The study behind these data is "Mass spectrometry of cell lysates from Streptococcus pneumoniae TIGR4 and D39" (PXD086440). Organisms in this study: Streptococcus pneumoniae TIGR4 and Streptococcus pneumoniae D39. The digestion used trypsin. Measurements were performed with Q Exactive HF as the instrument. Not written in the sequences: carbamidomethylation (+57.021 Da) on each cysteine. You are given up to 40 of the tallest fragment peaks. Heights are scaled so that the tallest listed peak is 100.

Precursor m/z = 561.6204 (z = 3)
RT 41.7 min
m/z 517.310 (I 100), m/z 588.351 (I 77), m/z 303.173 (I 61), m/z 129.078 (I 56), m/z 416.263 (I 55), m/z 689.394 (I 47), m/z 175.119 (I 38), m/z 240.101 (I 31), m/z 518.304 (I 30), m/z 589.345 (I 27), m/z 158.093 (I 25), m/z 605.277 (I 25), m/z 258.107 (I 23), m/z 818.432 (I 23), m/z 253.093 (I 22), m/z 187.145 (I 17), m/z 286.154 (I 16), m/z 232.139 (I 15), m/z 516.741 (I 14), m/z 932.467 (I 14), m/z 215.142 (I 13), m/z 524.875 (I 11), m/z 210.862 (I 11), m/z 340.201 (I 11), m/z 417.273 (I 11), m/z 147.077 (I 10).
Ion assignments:
175.12  y1
232.14  y2
303.17  y3
416.26  y4
517.31  y5
588.35  y6
689.39  y7
818.43  y8
932.47  y9
258.11  b2
158.09  y1-NH3
286.15  y3-NH3
240.10  b2-H2O
605.28  b5-H2O
253.09  internal-HD
Peptide candidates: {"EQLHDKNETATIAGR": "99%"}
Mods: none
Calculated mass: 1681.8384 Da
Precursor error: +0.6 ppm
Intensity explained: 73%
Bonds covered: 10 of 14
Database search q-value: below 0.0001
Species: Streptococcus pneumoniae
Order not shown by the fragments: E1-Q2, L3-K6